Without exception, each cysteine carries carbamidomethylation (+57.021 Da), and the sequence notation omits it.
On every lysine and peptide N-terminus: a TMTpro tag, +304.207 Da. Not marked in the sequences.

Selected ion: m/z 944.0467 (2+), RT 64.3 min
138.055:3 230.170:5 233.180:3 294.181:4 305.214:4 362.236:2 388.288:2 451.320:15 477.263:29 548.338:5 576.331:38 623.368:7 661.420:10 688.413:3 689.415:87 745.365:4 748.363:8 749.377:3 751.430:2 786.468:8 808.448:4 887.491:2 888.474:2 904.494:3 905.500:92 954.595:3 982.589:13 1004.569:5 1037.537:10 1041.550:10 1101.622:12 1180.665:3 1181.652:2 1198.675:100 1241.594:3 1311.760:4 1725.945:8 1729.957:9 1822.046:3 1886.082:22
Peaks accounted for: 294.181 internal PPV, 305.214 intact tag, 362.236 b1, 451.320 y1, 477.263 b2, 548.338 a3, 576.331 b3, 623.368 y3, 661.420 a4, 689.415 b4, 751.430 y4, 786.468 b5, 808.448 y5, 887.491 y6-H2O, 888.474 y6-NH3, 905.500 y6, 954.595 a7, 982.589 b7, 1004.569 y7, 1101.622 y8, 1180.665 y9-H2O, 1181.652 y9-NH3, 1198.675 y9, 1311.760 y10
Best match: GDVLPPVPGQGDK
ID confidence: confident, 99%
Not ruled out: none found
PTMs: only the fixed ones
Precursor error: +1.6 ppm
Bond coverage: 11 of 12
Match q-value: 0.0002
Precursor neutral mass: 1886.079 Da

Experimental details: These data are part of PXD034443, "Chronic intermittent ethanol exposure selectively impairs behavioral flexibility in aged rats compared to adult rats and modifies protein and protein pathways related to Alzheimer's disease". Sample organism: Rattus norvegicus. Sample details: material: hippocampus; time: aged (70 weeks old at start); tmt mix: ethanol gavage and water gavage rats; fraction: 1. Proteolysis was carried out with trypsin. Data acquired on Q Exactive HF.